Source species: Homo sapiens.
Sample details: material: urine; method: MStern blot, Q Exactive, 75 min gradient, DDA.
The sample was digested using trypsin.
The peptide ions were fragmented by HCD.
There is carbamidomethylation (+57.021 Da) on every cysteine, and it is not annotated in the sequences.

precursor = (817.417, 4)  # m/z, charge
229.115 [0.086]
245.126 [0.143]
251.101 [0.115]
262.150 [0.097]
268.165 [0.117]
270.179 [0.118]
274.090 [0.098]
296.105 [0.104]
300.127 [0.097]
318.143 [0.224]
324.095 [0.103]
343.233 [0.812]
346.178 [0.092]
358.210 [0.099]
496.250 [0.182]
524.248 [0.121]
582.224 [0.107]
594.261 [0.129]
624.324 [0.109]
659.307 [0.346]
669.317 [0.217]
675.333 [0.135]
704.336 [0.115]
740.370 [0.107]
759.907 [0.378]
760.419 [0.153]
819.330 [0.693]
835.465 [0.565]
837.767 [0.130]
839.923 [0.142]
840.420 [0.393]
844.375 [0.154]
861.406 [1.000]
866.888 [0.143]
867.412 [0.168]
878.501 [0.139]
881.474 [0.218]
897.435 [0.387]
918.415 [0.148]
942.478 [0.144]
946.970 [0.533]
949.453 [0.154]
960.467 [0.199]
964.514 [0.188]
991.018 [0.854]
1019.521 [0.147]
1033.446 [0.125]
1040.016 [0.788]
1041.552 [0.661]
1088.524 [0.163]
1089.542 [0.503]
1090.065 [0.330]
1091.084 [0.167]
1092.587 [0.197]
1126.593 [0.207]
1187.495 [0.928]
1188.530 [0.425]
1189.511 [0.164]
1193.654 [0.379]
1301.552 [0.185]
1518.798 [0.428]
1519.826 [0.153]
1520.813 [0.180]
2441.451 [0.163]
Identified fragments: 343.233 [y3 +PVK] | 835.465 [y7] | 964.514 [y8 +E] | 1092.587 [y9 +K] | 1193.654 [y10 +T] | 1518.798 [y13 +PDL] | 759.907 [y13++] | 839.923 [y14++ +C] | 897.435 [y15++ +D] | 946.970 [y16++ +V] | 1040.016 [y18++ +SV] | 1089.542 [y19++ +V] | 675.333 [b6] | 861.406 [b8 +AD] | 960.467 [b9 +V] | 1088.524 [b10 +Q] | 844.375 [b8-NH3] | 942.478 [b9-H2O] | 229.115 [internal-DL] | 245.126 [internal-PF] | 840.420 [y14++ M+1]
Putative peptide: GLKDNFADVQVSVVDCPDLTKEPFTFPVK selected as M+1, 90%
Theoretical neutral mass: 3264.6377 Da
Bond coverage: 14 of 28
Residues the ladder does not order: G1-F6, A7-D8, S12-V13, P17-L19, P23-F26, P27-K29